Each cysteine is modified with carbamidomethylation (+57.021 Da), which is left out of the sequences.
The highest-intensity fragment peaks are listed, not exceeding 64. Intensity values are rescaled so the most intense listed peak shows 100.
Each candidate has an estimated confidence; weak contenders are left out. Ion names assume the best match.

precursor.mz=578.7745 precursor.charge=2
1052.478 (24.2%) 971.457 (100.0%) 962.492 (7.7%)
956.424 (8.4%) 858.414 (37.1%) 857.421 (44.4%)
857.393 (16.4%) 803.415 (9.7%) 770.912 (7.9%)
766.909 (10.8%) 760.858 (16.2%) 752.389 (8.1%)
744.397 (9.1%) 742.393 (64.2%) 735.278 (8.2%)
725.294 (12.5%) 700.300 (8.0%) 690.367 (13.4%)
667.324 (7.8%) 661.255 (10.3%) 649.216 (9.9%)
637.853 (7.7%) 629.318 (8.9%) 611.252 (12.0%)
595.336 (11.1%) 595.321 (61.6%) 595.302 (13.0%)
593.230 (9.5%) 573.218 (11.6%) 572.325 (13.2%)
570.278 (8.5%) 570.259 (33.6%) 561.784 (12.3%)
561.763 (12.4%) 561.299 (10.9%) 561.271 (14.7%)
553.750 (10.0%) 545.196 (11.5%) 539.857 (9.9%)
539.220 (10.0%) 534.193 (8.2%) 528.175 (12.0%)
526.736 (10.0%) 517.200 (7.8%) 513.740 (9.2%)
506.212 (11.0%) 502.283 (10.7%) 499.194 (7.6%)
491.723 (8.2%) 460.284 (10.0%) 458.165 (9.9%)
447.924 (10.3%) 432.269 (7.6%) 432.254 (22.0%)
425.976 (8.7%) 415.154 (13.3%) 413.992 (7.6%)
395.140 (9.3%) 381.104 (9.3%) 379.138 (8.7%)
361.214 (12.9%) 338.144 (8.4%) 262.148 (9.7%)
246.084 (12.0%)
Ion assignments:
- y2, 262.148
- y3, 361.214
- y4, 432.254
- y5, 595.321
- y6, 742.393
- y7, 857.421
- y8, 971.457
- b4, 415.154
- b6, 725.294
- b5-NH3, 545.196
- parent-NH3++, 570.259
Call: NANDFYAVSR, probability 99%
Mods: none
Chemical formula: C50H73N15O17
Precursor mass error: +3.1 ppm
Share of listed intensity explained: 40%
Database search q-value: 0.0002
Protein: Transcription regulator TrmB N-terminal domain-containing protein (NEF87_001274, A0ABY6HQY6)
Position in protein: 995-1004
Species: Candidatus Lokiarchaeum

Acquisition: The sample was sourced from Candidatus Lokiarchaeum ossiferum. Sample details: material: formaldehyde-crosslinked cell lysate; treatment: IgG beads (control); extract: immunoprecipitation, on-bead digest. Proteins were digested with trypsin. Instrument: timsTOF HT.